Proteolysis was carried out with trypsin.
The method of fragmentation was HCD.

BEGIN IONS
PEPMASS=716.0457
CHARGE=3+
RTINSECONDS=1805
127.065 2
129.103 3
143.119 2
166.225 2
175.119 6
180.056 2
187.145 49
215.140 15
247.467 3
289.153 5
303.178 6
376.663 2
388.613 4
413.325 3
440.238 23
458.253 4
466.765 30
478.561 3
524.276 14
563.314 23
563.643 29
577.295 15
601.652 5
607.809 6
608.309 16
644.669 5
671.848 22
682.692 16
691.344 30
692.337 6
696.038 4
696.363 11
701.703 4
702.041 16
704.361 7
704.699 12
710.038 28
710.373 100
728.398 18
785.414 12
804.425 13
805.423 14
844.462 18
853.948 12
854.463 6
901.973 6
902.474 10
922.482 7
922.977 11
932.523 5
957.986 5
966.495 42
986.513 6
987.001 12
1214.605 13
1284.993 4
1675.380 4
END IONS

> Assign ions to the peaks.
175.119 [y1], 303.178 [y2], 440.238 [y3], 577.295 [y4], 289.153 [y4^2], 691.344 [y5], 804.425 [y6], 932.523 [y7], 466.765 [y7^2], 524.276 [y8^2], 844.462 [y13^2], 901.973 [y14^2], 601.652 [y14^3], 966.495 [y15^2], 644.669 [y15^3], 215.140 [b2], 728.398 [b6], 1214.605 [b10], 607.809 [b10^2], 671.848 [b11^2], 785.414 [b13^2], 853.948 [b14^2], 922.482 [b15^2], 986.513 [b16^2], 458.253 [y7-17^2], 957.986 [y15-17^2], 187.145 [a2], 710.038 [prec-18^3], 710.373 [prec-17^3], 902.474 [y14^2 M+1], 922.977 [b15^2 M+1]

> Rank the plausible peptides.
#1 TLEDLRKNEDKLNHHQR [very high, 99%]